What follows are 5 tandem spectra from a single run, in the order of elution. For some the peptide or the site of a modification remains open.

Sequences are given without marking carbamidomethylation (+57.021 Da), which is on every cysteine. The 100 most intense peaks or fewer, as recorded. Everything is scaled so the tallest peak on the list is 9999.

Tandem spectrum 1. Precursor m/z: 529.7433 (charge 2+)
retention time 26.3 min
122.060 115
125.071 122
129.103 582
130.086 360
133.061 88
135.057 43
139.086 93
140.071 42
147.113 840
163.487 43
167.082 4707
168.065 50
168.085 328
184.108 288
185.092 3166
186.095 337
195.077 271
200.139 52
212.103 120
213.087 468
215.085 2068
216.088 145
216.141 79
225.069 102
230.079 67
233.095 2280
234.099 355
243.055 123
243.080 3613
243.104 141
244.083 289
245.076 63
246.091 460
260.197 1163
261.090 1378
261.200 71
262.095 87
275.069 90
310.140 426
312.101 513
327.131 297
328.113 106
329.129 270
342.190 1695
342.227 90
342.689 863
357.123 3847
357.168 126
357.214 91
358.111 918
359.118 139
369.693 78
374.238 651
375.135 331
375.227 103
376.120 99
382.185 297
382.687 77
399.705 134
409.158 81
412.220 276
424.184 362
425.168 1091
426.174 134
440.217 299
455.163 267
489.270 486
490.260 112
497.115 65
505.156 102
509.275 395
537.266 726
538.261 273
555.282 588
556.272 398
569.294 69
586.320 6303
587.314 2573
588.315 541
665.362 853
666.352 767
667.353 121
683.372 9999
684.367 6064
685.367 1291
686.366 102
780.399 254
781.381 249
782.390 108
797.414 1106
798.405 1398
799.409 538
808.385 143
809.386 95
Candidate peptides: {"EMN(deam)PPDNIK": "98%"}
Molecular formula: C44H71N11O17S
Species: Homo sapiens
Neutral mass: 1057.472 Da
Residues whose order the peaks leave open: E1-M2
Ions assigned: y1-H2O = 129.103, y1-NH3 = 130.086, y1 = 147.113, N(deam)P-CO internal = 185.092, N(deam)P-CO internal M+1 = 186.095, N(deam)P internal = 213.087, DN internal = 230.079, a2 = 233.095, a2 M+1 = 234.099, b2-H2O = 243.080, b2-H2O M+1 = 244.083, y2 = 260.197, b2 = 261.090, y2 M+1 = 261.200, b2 M+1 = 262.095, N(deam)PP internal = 310.140, PDN internal = 327.131, y6++ = 342.190, y6++ M+1 = 342.689, y3-NH3 = 357.214, y3 = 374.238, b3 = 376.120, y7++ = 399.705, PPDN internal = 424.184, N(deam)PPD internal = 425.168, N(deam)PPD internal M+1 = 426.174, PDNI internal = 440.217, b4-H2O = 455.163, y4 = 489.270, PPDNI internal = 537.266, y5-NH3 = 569.294, y5 = 586.320, y6-H2O = 665.362, y6-NH3 = 666.352, y6-NH3 M+1 = 667.353, y6 = 683.372, y7 = 798.405, y7 M+1 = 799.409

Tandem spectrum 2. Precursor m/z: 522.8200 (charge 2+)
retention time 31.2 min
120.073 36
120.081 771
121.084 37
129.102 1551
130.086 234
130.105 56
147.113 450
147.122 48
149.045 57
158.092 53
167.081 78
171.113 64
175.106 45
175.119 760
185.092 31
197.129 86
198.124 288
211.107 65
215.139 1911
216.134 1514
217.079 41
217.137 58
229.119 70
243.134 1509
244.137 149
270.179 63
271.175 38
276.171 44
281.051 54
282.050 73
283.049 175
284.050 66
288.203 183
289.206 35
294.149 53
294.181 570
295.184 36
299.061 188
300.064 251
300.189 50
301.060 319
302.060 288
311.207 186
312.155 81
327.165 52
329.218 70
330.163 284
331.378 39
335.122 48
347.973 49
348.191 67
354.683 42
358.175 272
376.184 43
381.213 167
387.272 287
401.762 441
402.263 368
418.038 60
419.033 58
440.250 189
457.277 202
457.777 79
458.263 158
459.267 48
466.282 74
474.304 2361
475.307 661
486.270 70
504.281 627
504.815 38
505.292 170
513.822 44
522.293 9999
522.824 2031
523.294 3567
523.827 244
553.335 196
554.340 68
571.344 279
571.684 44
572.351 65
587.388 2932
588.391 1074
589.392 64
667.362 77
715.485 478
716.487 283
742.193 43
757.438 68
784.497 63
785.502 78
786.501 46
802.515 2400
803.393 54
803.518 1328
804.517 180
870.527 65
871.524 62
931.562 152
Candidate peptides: {"LESKLSVIR": "90%"}
Molecular formula: C46H85N13O14
Species: Homo sapiens
Neutral mass: 1043.625 Da
Residues whose order the peaks leave open: none
Ions assigned: y1-NH3 = 158.092, y1 = 175.119, SK-H2O internal = 198.124, a2 = 215.139, SK internal = 216.134, SK internal M+1 = 217.137, b2 = 243.134, b2 M+1 = 244.137, y2-NH3 = 271.175, y2 = 288.203, y2 M+1 = 289.206, SKL-H2O internal = 311.207, b3-H2O = 312.155, SKL internal = 329.218, b3 = 330.163, y3 = 387.272, y7++ = 401.762, y7++ M+1 = 402.263, b4-H2O = 440.250, y4-NH3 = 457.277, b4 = 458.263, b4 M+1 = 459.267, y8++ = 466.282, y4 = 474.304, y4 M+1 = 475.307, precursor-H2O++ = 513.822, precursor++ = 522.824, b5-H2O = 553.335, b5-H2O M+1 = 554.340, b5 = 571.344, b5 M+1 = 572.351, y5 = 587.388, y5 M+1 = 588.391, y5 M+2 = 589.392, y6 = 715.485, y6 M+1 = 716.487, b7 = 757.438, y7-H2O = 784.497, y7 = 802.515, y7 M+1 = 803.518, y7 M+2 = 804.517, b8 = 870.527, b8 M+1 = 871.524, y8 = 931.562

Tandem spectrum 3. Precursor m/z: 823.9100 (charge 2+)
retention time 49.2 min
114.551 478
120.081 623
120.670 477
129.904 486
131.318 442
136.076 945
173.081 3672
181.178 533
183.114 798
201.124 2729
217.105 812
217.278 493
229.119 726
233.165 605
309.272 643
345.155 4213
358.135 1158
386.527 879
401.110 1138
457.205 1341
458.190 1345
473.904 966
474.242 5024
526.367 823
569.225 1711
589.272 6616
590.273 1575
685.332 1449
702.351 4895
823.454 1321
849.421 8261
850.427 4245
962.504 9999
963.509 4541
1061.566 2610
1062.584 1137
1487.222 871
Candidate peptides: {"N(deam)LNDQVLFIDQGNR": "90%"}
Molecular formula: C70H111N21O25
Species: Homo sapiens
Neutral mass: 1645.805 Da
Residues whose order the peaks leave open: N1-L2, N3-D4, Q11-R14
Ions assigned: immonium F = 120.081, a2 = 201.124, b2 = 229.119, NDQ internal = 358.135, NDQV internal = 457.205, b4 = 458.190, y4 = 474.242, b5-NH3 = 569.225, y5 = 589.272, y5 M+1 = 590.273, y6-NH3 = 685.332, y6 = 702.351, y7 = 849.421, y7 M+1 = 850.427, y8 = 962.504, y8 M+1 = 963.509, y9 = 1061.566

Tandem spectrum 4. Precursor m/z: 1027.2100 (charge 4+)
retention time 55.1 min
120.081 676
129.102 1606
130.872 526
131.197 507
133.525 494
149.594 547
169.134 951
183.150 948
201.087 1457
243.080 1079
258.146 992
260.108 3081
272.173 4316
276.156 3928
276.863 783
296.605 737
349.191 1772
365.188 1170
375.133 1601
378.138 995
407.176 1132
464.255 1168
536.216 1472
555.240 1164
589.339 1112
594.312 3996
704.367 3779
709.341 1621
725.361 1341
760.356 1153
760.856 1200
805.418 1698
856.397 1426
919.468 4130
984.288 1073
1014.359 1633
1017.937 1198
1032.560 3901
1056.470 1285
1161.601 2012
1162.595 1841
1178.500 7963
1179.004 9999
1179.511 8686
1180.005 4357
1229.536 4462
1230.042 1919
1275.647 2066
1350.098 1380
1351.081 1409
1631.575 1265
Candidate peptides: {"RYGVLDTNIENMELTPLEQDDEDDDNTLFDANHPR with an M+1 precursor": "40%", "RYGVLDTNIENMELTPLEQDDEDDDN(deam)TLFDANHPR": "20%", "RYGVLDTNIENMELTPLEQ(deam)DDEDDDNTLFDANHPR": "15%", "RYGVLDTNIEN(deam)MELTPLEQDDEDDDNTLFDANHPR": "10%"}
Species: Homo sapiens
Neutral mass: 4104.811 Da (M+1 peak)
Ions assigned, taking the likeliest candidate: immonium F = 120.081, y2 = 272.173, a3 = 349.191, ENM internal = 375.133, b5 = 589.339, y5 = 594.312, b6 = 704.367, y6 = 709.341, b7 = 805.418, y7 = 856.397, b8 = 919.468, b9 = 1032.560, b10 = 1161.601, b10 M+1 = 1162.595, y20++ = 1178.500, y20++ M+1 = 1179.004, y20++ M+2 = 1179.511, y20++ M+3 = 1180.005, b11 = 1275.647, y23++ = 1350.098

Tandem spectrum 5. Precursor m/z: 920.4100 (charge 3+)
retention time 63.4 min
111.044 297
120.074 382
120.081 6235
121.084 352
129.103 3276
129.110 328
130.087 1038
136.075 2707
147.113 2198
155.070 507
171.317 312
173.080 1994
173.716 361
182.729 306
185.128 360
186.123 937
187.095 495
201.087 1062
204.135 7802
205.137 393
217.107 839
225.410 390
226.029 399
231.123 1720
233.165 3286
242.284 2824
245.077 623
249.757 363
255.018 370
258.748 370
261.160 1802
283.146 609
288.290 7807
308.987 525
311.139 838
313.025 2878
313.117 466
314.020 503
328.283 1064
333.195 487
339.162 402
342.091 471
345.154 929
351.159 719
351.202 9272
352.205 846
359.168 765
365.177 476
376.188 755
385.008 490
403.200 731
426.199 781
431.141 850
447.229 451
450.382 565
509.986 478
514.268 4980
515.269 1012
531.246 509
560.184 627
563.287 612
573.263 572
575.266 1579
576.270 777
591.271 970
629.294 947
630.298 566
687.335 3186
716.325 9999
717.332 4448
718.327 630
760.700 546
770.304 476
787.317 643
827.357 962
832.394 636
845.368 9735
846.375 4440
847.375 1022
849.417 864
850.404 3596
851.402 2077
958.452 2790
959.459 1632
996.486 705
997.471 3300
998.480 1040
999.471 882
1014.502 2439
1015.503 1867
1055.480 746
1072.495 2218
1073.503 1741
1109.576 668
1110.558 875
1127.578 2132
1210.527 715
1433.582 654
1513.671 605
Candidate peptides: {"FIDNTLYFIAEDDENLESDYFGK with an M+1 precursor": "80%", "FIDNTLYFIAEDDEN(deam)LESDYFGK": "10%"}
Species: Homo sapiens
Neutral mass: 2758.208 Da (M+1 peak)
Ions assigned, taking the likeliest candidate: immonium F = 120.081, immonium F M+1 = 121.084, y1-H2O = 129.103, y1-NH3 = 130.087, immonium Y = 136.075, y1 = 147.113, IA internal = 185.128, y2-H2O = 186.123, AE internal = 201.087, y2 = 204.135, y2 M+1 = 205.137, a2 = 233.165, ED internal = 245.077, b2 = 261.160, YF-CO internal = 283.146, YF internal = 311.139, y3-H2O = 333.195, y3 = 351.202, y3 M+1 = 352.205, b3 = 376.188, AEDD internal = 431.141, y4 = 514.268, y4 M+1 = 515.269, b5-H2O = 573.263, y5 = 629.294, y5 M+1 = 630.298, b6-NH3 = 687.335, y6 = 716.325, y6 M+1 = 717.332, y7-H2O = 827.357, y7 = 845.368, y7 M+1 = 846.375, y7 M+2 = 847.375, b7-H2O = 849.417, b7-NH3 = 850.404, b7-NH3 M+1 = 851.402, y8 = 958.452, y8 M+1 = 959.459, b8-H2O = 996.486, b8-NH3 = 997.471, b8-NH3 M+1 = 998.480, b8 = 1014.502, b8 M+1 = 1015.503, y9 = 1072.495, y9 M+1 = 1073.503, b9-H2O = 1109.576, b9-NH3 = 1110.558, b9 = 1127.578

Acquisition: Sample from Homo sapiens. The enzyme used for digestion was trypsin. For these spectra the fragmentation method was HCD.